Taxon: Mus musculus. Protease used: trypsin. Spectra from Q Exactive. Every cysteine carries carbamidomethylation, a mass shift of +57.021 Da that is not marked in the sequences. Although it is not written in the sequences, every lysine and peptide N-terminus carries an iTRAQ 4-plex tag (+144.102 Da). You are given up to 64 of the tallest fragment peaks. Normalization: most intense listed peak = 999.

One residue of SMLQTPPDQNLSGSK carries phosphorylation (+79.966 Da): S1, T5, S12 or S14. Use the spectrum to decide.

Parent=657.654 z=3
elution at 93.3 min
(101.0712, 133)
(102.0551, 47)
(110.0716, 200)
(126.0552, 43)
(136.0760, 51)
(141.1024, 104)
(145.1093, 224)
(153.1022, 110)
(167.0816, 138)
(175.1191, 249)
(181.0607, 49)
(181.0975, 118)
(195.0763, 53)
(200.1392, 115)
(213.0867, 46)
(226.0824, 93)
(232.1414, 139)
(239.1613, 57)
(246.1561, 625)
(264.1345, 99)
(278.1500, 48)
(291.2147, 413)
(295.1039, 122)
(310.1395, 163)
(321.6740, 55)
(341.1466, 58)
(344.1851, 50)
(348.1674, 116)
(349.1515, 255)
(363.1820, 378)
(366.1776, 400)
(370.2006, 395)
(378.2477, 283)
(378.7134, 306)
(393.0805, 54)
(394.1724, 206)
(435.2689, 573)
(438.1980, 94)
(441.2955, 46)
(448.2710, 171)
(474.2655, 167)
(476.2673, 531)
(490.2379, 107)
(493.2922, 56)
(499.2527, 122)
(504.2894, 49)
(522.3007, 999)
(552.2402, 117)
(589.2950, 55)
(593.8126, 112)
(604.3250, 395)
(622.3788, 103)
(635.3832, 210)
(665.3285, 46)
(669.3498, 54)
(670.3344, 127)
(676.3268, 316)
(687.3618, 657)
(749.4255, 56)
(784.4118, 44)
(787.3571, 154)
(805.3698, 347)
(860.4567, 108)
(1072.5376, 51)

Putting the modification on T5 matches b2 at 363.1820, b3 at 476.2673 and b4 at 604.3250; putting it on S1 does not. It is T5, and not S12, that fits y4 at 522.3007, y10 2+ at 593.8126 and y5 at 635.3832. T5 fits y2 at 378.2477, y3 at 435.2689 and y4 at 522.3007; the alternative, S14, fails to. site: T5 | peptide: SMLQT[+79.9663]PPDQNLSGSK.

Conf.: 99%
Fragment matches:
| m/z | ion |
|---|---|
| 101.0712 | immonium Q |
| 145.1093 | cleaved tag |
| 213.0867 | int. PD |
| 232.1414 | b1 |
| 291.2147 | y1 |
| 310.1395 | int. PPD |
| 341.1466 | int. PDQ |
| 363.1820 | b2 |
| 378.2477 | y2 |
| 435.2689 | y3 |
| 438.1980 | int. PPDQ |
| 448.2710 | a3 |
| 476.2673 | b3 |
| 504.2894 | y4-H2O |
| 522.3007 | y4 |
| 552.2402 | int. PPDQN |
| 593.8126 | y10 2+ |
| 604.3250 | b4 |
| 635.3832 | y5 |
| 665.3285 | int. PPDQNL |
| 687.3618 | b5-H3PO4 |
| 749.4255 | y6 |
| 784.4118 | b6-H3PO4 |
| 860.4567 | y7-NH3 |
| 1072.5376 | y9-NH3 |